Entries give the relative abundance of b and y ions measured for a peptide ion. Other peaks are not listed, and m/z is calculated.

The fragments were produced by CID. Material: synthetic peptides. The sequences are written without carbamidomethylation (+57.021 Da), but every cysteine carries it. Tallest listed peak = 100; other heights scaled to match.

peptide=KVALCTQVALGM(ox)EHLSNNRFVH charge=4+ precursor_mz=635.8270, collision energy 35
228.171 Th, 1 (b2)
299.208 Th, 3 (b3)
336.682 Th, 2 (y5++)
337.189 Th, 1 (b6++)
375.197 Th, 2 (y9+++)
393.704 Th, 2 (y6++)
401.218 Th, 5 (b7++)
402.214 Th, 2 (y3)
412.292 Th, 10 (b4)
437.220 Th, 6 (y7++)
450.752 Th, 8 (b8++)
467.223 Th, 2 (y11+++)
486.271 Th, 13 (b9++)
493.762 Th, 1 (y8++)
518.930 Th, 1 (b14+++)
523.925 Th, 14 (y13+++)
542.813 Th, 3 (b10++)
547.604 Th, 18 (y14+++)
556.625 Th, 2 (b15+++)
558.315 Th, 2 (y4)
562.291 Th, 4 (y9++)
571.324 Th, 2 (b11++)
572.323 Th, 7 (b5)
580.626 Th, 9 (y15+++)
585.636 Th, 2 (b16+++)
623.313 Th, 5 (y16+++)
626.813 Th, 21 (y10++)
656.995 Th, 2 (y17+++)
661.664 Th, 1 (b18+++)
672.358 Th, 2 (y5)
673.370 Th, 12 (b6)
700.330 Th, 11 (y11++)
709.363 Th, 2 (b13++)
710.339 Th, 7 (y18+++)
713.698 Th, 3 (b19+++)
728.841 Th, 98 (y12++)
748.033 Th, 5 (y19+++)
762.721 Th, 5 (b20+++)
771.712 Th, 9 (y20+++)
777.892 Th, 3 (b14++)
785.383 Th, 68 (y13++)
786.401 Th, 27 (y6)
795.744 Th, 30 (b21+++)
801.429 Th, 25 (b7)
804.735 Th, 12 (y21+++)
820.902 Th, 100 (y14++)
834.434 Th, 2 (b15++)
870.436 Th, 45 (y15++)
873.433 Th, 3 (y7)
900.497 Th, 10 (b8)
934.971 Th, 5 (b17++)
971.534 Th, 11 (b9)
984.989 Th, 6 (y17++)
986.517 Th, 2 (y8)
1065.004 Th, 3 (y18++)
1084.618 Th, 1 (b10)

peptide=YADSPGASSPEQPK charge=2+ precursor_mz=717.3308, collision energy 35
235.108 Th, 6 (b2)
244.166 Th, 11 (y2)
350.135 Th, 6 (b3)
372.224 Th, 2 (y3)
437.167 Th, 27 (b4)
499.251 Th, 26 (y10++)
534.219 Th, 5 (b5)
542.767 Th, 12 (y11++)
591.241 Th, 6 (b6)
598.320 Th, 28 (y5)
600.281 Th, 4 (y12++)
635.799 Th, 1 (y13++)
662.278 Th, 11 (b7)
685.352 Th, 22 (y6)
749.310 Th, 6 (b8)
772.384 Th, 32 (y7)
836.342 Th, 10 (b9)
843.421 Th, 5 (y8)
900.442 Th, 13 (y9)
997.495 Th, 100 (y10)
1062.438 Th, 3 (b11)
1084.527 Th, 11 (y11)
1190.496 Th, 15 (b12)
1199.554 Th, 10 (y12)

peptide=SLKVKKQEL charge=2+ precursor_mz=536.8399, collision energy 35
201.123 Th, 5 (b2)
261.145 Th, 1 (y2)
329.218 Th, 7 (b3)
342.742 Th, 3 (b6++)
389.203 Th, 5 (y3)
406.771 Th, 8 (b7++)
428.287 Th, 61 (b4)
436.782 Th, 100 (y7++)
471.293 Th, 79 (b8++)
493.324 Th, 6 (y8++)
517.298 Th, 22 (y4)
556.382 Th, 5 (b5)
645.393 Th, 31 (y5)
684.477 Th, 10 (b6)
744.461 Th, 49 (y6)
812.535 Th, 8 (b7)
872.556 Th, 20 (y7)